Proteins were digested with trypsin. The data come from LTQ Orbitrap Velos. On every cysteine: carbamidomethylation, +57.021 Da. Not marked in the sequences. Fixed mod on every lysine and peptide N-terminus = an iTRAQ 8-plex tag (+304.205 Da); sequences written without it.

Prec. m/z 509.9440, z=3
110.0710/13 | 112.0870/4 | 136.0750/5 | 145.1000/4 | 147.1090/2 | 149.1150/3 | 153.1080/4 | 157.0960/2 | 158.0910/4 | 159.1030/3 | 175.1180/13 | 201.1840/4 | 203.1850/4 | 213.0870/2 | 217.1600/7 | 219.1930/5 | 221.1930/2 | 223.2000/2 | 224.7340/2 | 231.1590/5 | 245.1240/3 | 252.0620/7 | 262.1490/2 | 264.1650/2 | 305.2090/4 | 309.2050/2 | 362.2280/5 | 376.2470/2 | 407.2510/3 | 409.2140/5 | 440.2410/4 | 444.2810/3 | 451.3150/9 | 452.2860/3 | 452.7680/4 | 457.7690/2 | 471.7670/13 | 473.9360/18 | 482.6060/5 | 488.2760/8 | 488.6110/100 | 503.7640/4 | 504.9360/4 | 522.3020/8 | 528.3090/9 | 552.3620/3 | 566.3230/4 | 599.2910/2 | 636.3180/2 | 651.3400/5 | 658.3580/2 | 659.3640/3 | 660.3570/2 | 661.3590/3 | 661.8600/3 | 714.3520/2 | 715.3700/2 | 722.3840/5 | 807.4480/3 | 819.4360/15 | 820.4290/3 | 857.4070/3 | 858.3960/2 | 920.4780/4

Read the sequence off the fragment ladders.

A neutral mass of 1526.810 Da follows from the precursor at m/z 509.9440 with charge 3+.

y ions, from the C-terminus, starting at water plus a proton (19.018):
y1 175.1180: +156.1002 = R
y2 262.1490: +87.0310 = S
y3 409.2140: +147.0650 = F
y4 522.3020: +113.0880 = L/I
y5 651.3400: +129.0380 = E
y6 722.3840: +71.0440 = A
y7 819.4360: +97.0520 = P
y8 920.4780: +101.0420 = T
Difference between MH+ and the last y ion: 607.34 = possibly M(+15.99) + R, after taking off the terminal +304.21 (order not shown)

Reading, N- to C-terminus: [gap 607.34]TPAELFSR (unresolved stretches are given as masses). L stands for leucine or isoleucine, which have the same mass.

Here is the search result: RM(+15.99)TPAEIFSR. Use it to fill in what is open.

607.34: (+304.21)-RM(+15.99), 607.342 by calculation
The whole peptide comes to 1526.818 Da, against 1526.810 measured.

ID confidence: 0.99
Assignments:
ion	m/z
immonium R-NH3	112.0870
y1-NH3	158.0910
y1	175.1180
b1^2	231.1590
y2-NH3	245.1240
y2	262.1490
tag ion	305.2090
y3	409.2140
parent-CH4SO^3	488.6110
b6^2	503.7640
y4	522.3020
y5	651.3400
y6	722.3840
y7	819.4360
y8	920.4780